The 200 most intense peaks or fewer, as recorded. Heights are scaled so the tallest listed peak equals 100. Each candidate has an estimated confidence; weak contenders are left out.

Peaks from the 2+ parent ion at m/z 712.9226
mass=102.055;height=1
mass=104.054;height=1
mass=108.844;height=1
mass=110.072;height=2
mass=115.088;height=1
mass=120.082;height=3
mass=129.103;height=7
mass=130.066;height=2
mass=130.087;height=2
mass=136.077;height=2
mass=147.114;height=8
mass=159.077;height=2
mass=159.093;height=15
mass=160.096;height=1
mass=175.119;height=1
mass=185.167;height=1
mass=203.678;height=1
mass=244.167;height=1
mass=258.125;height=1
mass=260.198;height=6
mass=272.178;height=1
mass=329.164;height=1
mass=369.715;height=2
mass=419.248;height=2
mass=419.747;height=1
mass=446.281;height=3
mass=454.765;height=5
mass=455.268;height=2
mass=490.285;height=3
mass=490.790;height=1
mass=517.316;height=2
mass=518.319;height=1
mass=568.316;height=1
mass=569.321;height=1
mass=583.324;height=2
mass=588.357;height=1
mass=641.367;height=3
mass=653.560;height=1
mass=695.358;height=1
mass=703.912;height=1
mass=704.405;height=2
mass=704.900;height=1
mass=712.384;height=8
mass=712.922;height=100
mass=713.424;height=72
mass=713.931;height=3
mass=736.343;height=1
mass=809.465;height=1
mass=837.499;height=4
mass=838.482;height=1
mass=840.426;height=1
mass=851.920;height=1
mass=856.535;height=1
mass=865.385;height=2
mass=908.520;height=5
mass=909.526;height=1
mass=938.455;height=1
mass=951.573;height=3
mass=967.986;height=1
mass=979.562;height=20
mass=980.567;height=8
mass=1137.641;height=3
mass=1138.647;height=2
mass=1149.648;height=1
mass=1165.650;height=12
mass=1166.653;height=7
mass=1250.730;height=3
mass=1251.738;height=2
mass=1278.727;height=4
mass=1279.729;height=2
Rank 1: RLIEEPVAAWIK - 0.99
Monoisotopic mass: 1423.8187 Da | Error: +8.4 ppm | Intensity explained: 88% | Bond coverage: 7 of 11 | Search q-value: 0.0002 | Source protein: Phosphomannomutase (C3Y92_12555, A0A4P6HLJ6) | Measured neutral mass: 1423.831 Da | Order not shown by the fragments: R1-E5
Ion assignments: 102.06 = imm. E; 129.10 = y(1)-18; 130.09 = y(1)-17; 147.11 = y(1); 159.09 = imm. W; 160.10 = imm. W isotope; 258.13 = int AW; 260.20 = y(2); 329.16 = int AAW; 369.72 = b(6)^2; 419.25 = b(7)^2; 419.75 = b(7)^2 isotope; 446.28 = y(3); 454.77 = b(8)^2; 455.27 = b(8)^2 isotope; 490.29 = b(9)^2; 490.79 = b(9)^2 isotope; 517.32 = y(4); 518.32 = y(4) isotope; 569.32 = y(10)-18^2; 583.32 = b(10)^2; 588.36 = y(5); 641.37 = b(5); 703.91 = precursor-18^2; 704.41 = precursor-17^2; 712.92 = precursor^2; 713.42 = precursor^2 isotope; 713.93 = precursor^2 2nd isotope; 837.50 = b(7); 908.52 = b(8); 909.53 = b(8) isotope; 951.57 = a(9); 979.56 = b(9); 980.57 = b(9) isotope; 1137.64 = y(10)-18; 1138.65 = y(10)-18 isotope; 1165.65 = b(10); 1166.65 = b(10) isotope; 1250.73 = y(11)-18; 1251.74 = y(11)-18 isotope; 1278.73 = b(11); 1279.73 = b(11) isotope

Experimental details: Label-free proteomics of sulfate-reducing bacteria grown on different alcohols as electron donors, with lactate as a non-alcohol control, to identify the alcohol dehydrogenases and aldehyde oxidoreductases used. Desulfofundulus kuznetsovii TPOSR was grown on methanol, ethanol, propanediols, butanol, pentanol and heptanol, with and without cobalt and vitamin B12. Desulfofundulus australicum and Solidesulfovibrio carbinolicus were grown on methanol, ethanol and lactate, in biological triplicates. Digestion: trypsin. Recorded with HCD fragmentation (instrument: Orbitrap Exploris 480).